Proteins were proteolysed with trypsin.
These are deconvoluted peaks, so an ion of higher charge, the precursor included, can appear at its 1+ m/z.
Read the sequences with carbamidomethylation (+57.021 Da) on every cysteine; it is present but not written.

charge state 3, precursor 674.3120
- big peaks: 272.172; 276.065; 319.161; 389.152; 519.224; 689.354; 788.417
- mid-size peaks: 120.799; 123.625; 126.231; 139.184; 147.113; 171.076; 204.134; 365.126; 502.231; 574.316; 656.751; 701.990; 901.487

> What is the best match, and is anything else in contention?
CDLLDQDEMLVDAAIDGK (firm, 99%)

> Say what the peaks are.
147.113: y1
204.134: y2
319.161: y3
574.316: y6
689.354: y7
788.417: y8
901.487: y9
276.065: b2
389.152: b3
502.231: b4

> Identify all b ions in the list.
b2, b3 and b4.